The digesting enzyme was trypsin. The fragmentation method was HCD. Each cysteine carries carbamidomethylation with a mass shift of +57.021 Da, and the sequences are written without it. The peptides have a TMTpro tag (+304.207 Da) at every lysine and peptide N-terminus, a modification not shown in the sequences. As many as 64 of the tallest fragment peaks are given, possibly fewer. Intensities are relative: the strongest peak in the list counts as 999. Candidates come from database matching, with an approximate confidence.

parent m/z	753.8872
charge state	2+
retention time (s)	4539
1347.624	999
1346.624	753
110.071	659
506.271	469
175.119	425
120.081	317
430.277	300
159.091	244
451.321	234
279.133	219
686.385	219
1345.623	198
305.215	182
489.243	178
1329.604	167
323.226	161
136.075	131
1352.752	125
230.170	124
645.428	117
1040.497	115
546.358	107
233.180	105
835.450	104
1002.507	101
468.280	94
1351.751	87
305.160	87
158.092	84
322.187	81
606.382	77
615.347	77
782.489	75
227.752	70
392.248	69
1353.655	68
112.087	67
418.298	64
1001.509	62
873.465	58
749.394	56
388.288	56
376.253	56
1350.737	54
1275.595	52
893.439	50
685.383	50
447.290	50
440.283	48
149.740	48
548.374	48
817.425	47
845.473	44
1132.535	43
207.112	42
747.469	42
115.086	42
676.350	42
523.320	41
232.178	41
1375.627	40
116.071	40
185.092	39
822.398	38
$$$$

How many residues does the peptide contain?
9 residues long.

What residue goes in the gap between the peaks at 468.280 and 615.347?
They sit 147.067 apart, and that matches phenylalanine (F) (residue mass 147.068).

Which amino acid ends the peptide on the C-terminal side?
It is arginine (R).

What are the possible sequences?
YFAWEPSFR (high)

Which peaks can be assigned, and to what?
- R-NH3 immonium, 112.087
- F immonium, 120.081
- Y immonium, 136.075
- y(1)-NH3, 158.092
- W immonium, 159.091
- y(1), 175.119
- y(2)-NH3, 305.160
- cleaved tag, 305.215
- y(2), 322.187
- a(1), 440.283
- b(1), 468.280
- y(4)-NH3, 489.243
- y(4), 506.271
- b(2), 615.347
- b(3), 686.385
- b(5), 1001.509

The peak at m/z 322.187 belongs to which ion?
The ion at m/z 322.187 is y(2), corresponding to the last 2 residues (FR), charge 1+.

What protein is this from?
ATP-binding cassette sub-family C member 2 (ABCC2, Q92887), residues 514 to 522.

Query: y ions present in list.
y1, y2 and y4.

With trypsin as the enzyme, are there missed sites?
None present.